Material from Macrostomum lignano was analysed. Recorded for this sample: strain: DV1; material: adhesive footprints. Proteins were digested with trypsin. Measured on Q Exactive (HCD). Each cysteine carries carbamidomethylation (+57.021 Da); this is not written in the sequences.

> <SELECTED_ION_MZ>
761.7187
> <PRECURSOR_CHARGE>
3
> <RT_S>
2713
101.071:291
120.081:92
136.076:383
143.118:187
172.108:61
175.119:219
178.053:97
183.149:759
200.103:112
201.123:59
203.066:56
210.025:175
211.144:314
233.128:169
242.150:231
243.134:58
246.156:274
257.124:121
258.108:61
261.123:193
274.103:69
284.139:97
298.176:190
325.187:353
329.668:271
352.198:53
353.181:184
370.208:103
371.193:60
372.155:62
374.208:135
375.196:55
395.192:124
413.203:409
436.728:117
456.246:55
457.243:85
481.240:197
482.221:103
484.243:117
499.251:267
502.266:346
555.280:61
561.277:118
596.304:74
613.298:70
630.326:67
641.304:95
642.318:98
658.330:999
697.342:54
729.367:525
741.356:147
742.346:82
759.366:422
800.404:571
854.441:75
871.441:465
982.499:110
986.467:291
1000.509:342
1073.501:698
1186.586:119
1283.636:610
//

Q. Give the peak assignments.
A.
a(1) 101.07
Y immonium 136.08
a(2) 172.11
y(1) 175.12
internal PL-CO 183.15
b(2) 200.10
internal LS 201.12
internal SD 203.07
internal PL 211.14
internal PY-CO 233.13
internal LQ 242.15
internal IE 243.13
y(2) 246.16
b(3) 257.12
internal DAA 258.11
internal PY 261.12
internal SDA 274.10
internal PW 284.14
internal PLS 298.18
y(5)++ 329.67
b(4)-H2O 352.20
b(4)-NH3 353.18
b(4) 370.21
internal AGIE 371.19
internal PYL 374.21
y(3) 375.20
internal PLSD 413.20
b(5)-H2O 481.24
b(5)-NH3 482.22
internal PLSDA 484.24
b(5) 499.25
internal PYLQ 502.27
internal PLSDAA 555.28
y(4) 561.28
b(6) 596.30
y(5)-NH3 641.30
y(12)++ 642.32
y(5) 658.33
y(13)-H2O++ 697.34
y(6) 729.37
b(7)-H2O 741.36
b(7)-NH3 742.35
b(7) 759.37
y(7) 800.40
b(8)-H2O 854.44
y(8) 871.44
b(9)-H2O 982.50
y(9) 986.47
b(9) 1000.51
y(10) 1073.50
y(11) 1186.59
y(12) 1283.64

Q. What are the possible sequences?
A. QAGIEPYLQPLSDAAAPWEAR
How sure: 0.99
Alternatives: n/a

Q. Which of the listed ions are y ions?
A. y1, y2, y3, y4, y5, y6, y7, y8, y9, y10, y11 and y12.

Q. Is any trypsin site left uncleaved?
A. No, none.

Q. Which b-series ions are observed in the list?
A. b2, b3, b4, b5, b6, b7 and b9.

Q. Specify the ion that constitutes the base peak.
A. Ion y(5) is the peak at m/z 658.330: the last 5 residues (PWEAR), charge 1+.